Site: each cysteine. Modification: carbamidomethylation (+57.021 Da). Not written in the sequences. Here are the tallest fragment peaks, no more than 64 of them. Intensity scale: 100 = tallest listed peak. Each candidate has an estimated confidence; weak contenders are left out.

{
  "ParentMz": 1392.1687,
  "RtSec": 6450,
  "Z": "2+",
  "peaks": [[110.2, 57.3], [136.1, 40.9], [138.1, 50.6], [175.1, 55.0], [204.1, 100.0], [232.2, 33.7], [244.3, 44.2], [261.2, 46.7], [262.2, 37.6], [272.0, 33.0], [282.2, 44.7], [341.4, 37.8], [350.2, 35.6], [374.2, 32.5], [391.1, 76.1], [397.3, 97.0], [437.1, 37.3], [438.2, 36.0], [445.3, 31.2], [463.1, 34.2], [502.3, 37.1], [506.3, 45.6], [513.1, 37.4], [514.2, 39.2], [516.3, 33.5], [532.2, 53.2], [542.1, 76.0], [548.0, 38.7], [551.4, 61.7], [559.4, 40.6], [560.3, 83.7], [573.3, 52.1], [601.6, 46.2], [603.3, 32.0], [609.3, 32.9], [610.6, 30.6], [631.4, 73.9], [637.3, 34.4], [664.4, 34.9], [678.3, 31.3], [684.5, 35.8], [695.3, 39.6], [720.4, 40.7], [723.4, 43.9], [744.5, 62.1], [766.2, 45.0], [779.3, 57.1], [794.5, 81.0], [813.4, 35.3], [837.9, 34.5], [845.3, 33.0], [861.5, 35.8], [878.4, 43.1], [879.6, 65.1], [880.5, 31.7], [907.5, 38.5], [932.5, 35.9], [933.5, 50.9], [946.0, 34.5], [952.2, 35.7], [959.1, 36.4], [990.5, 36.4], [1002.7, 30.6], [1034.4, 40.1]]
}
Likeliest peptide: YPLADYALTPDMAIVDANLVMDM[Oxidation]PK (high, 95%)
Formula: C124H195N27O39S3 | Monoisotopic mass: 2782.3268 Da | Precursor error: -1.4 ppm | Matched intensity: 18% | Bond coverage: 10 of 24 | Neutral mass: 2782.323 Da | Order not shown by the fragments: Y1-P2, T9-V20, D22-M23, P24-K25
Annotation:
m/z 244.3: y2
m/z 506.3: y4
m/z 637.3: y5
m/z 261.2: b2
m/z 374.2: b3
m/z 445.3: b4
m/z 560.3: b5
m/z 723.4: b6
m/z 794.5: b7
m/z 907.5: b8
m/z 990.5: b9-H2O

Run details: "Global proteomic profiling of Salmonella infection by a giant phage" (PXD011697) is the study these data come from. Organism of origin: Salmonella phage SPN3US. The sample: material: cells; medium: M9CA medium with glucose. The digestion used trypsin. The measurements were made on Orbitrap Fusion Lumos. Fragment m/z values are accurate only to about 0.5.